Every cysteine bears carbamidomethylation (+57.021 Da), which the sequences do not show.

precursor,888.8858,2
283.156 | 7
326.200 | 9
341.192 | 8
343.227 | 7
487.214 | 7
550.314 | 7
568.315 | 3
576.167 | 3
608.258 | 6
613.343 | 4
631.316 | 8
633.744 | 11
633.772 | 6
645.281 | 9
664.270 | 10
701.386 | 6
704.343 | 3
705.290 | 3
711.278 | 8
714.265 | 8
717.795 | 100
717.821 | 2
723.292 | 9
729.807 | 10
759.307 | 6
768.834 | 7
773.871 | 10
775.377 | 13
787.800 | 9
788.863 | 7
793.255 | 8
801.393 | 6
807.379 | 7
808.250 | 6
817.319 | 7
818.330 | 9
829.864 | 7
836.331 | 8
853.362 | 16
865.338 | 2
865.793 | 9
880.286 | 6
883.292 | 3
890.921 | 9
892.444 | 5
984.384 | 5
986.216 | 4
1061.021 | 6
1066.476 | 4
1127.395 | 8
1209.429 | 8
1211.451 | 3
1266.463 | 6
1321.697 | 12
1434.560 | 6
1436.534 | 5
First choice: AGLTPAGPCSPCWSCR, probability 90%
PTMs: only the fixed ones
Chemical formula: C73H113N23O23S3
Mass error: +1.6 ppm
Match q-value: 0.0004
Source protein: Unconventional myosin-VIIa (Myo7a, P97479)
Neutral mass: 1775.757 Da
Residues the ladder does not order: G2-T4, P5-A6, P8-S10, P11-C12, W13-R16
What each peak is: 568.315 [b7+] | 608.258 [y4+] | 633.744 [y10++] | 717.795 [y12++] | 759.307 [y13-H2O++] | 807.379 [b9-H2O+] | 853.362 [y15++] | 865.338 [y6+] | 1266.463 [y10+] | 1434.560 [y12+]

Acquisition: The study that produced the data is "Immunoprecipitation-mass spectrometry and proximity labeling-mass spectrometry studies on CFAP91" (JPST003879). The sample material stems from Mus musculus. The study asks which proteins interact with or lie close to the radial spoke 3 protein CFAP91 in mouse testis and sperm. Testis lysates from wild-type mice and from Cfap91 knockout mice rescued with a CFAP91-BioID2-3xFLAG transgene were immunoprecipitated with anti-FLAG. Sperm from the same genotypes were biotin-labelled and streptavidin pull-downs were analysed by LC-MS/MS. Sample conditions: method: nanoLC-MS/MS, timsTOF Pro. The protein sample was treated with trypsin for digestion.